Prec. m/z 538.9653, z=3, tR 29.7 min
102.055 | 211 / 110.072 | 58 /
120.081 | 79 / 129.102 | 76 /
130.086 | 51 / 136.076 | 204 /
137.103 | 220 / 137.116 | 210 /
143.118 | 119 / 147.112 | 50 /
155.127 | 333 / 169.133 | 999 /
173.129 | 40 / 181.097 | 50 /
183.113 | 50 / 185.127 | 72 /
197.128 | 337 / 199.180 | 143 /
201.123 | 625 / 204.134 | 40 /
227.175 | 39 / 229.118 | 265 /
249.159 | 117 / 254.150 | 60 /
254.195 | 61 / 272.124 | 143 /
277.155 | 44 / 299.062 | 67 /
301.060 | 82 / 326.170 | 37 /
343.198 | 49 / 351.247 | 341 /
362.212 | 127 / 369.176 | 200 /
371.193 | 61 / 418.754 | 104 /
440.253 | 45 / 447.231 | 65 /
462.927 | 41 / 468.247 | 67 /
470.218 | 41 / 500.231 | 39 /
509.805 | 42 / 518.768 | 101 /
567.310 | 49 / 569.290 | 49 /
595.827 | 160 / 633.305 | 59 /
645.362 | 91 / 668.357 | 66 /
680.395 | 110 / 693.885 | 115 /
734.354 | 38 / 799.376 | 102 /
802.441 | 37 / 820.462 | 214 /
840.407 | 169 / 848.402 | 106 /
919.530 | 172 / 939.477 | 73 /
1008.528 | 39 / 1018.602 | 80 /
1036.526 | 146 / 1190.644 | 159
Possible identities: {"VEPVGDVVSTR(+10.01)DPVK(+8.01)": 0.99}
Modified residues: a heavy SILAC label on R11 and a heavy SILAC label on K15
Formula: C57[13C]12H117N13[15N]6O24
Theoretical neutral mass: 1613.8744 Da
Mass error: -0.2 ppm
Explained intensity: 45%
Bond coverage: 9 of 14
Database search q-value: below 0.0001
Organism: Homo sapiens
Ion assignments:
* 102.055 = Imm-E
* 137.116 = y1-H2O
* 155.127 = y1
* 201.123 = a2
* 229.118 = b2
* 254.150 = internal PVG
* 254.195 = y2
* 272.124 = internal VGD
* 326.170 = b3
* 351.247 = y3
* 369.176 = internal PVGD
* 371.193 = internal VGDV
* 462.927 = y13+++
* 468.247 = internal PVGDV
* 509.805 = y9++
* 567.310 = internal PVGDVV
* 595.827 = y11++
* 645.362 = y12++
* 693.885 = y13++
* 820.462 = y7
* 919.530 = y8
* 1018.602 = y9
* 1190.644 = y11

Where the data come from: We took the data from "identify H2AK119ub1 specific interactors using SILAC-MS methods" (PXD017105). The biological material was derived from Homo sapiens. SILAC-labelled 293T nuclear extract; pull-down with biotinylated H2A or H2AK119ub1 mononucleosomes on streptavidin beads; light and heavy eluates combined, in-gel digested; nano-LC-MS/MS on Easy nLC 1000 with Q Exactive. Sample conditions: strain: HEK293T; material: nuclear extract pull-down; extract: mononucleosome pull-down, in-gel digest; bait: H2AK119ub1 mononucleosome and unmodified H2A mononucleosome mixed. Cleaved with trypsin. Instrument: Q Exactive, HCD.